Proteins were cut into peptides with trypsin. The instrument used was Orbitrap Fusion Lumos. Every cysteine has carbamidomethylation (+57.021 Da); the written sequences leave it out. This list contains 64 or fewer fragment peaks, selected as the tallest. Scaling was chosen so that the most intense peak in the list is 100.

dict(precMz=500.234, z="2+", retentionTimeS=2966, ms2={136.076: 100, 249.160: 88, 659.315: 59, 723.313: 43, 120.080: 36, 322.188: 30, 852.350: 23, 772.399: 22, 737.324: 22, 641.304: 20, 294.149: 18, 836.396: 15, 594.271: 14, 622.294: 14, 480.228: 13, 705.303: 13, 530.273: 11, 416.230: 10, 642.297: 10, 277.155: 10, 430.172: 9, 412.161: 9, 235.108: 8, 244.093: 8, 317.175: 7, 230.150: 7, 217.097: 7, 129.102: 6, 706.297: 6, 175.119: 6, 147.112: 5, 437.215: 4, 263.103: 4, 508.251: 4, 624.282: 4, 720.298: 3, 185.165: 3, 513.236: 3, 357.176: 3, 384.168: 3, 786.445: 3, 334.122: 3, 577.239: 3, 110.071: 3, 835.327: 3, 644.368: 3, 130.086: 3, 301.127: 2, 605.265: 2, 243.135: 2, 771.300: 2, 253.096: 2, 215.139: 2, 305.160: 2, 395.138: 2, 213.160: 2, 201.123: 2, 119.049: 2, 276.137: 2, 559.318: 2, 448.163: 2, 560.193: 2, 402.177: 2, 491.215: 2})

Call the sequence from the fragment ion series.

The precursor m/z of 500.234 at charge 2+ translates to a neutral mass of 998.453 Da.

y series, C-terminal end first, starting from the mass of water plus a proton (19.018):
y1 147.112: +128.094 = K
y2 294.149: +147.037 = M(+15.99)
y3 480.228: +186.079 = W
y4 594.271: +114.043 = N
y5 723.313: +129.042 = E
y6 836.396: +113.083 = L/I
MH+ exceeds the last y ion by 163.06, corresponding to Y

Peptide match YIENWM[Oxidation]K; calc. mass 998.453 Da. The steps do not tell L from I, so the letters chosen there are not shown by the ladders.

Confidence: 0.99
Fragment annotation: 129.102 (y1-H2O), 130.086 (y1-NH3), 136.076 (immonium Y), 147.112 (y1), 215.139 (internal IE-CO), 230.150 (y2-CH4SO), 243.135 (internal IE), 244.093 (internal EN), 249.160 (a2), 276.137 (y2-H2O), 277.155 (b2), 294.149 (y2), 301.127 (internal NW), 334.122 (internal WM[Oxidation]), 357.176 (internal IEN), 412.161 (internal ENW-H2O), 416.230 (y3-CH4SO), 430.172 (internal ENW), 448.163 (internal NWM[Oxidation]), 480.228 (y3), 530.273 (y4-CH4SO), 577.239 (y4-NH3), 594.271 (y4), 659.315 (y5-CH4SO), 705.303 (y5-H2O), 723.313 (y5), 772.399 (y6-CH4SO), 836.396 (y6)
Probable co-eluting peptide: FDDNADFR (2+), giving 175.119 (y1), 263.103 (b2), 322.188 (y2), 437.215 (y3), 508.251 (y4), 622.294 (y5), 737.324 (y6), 852.350 (y7)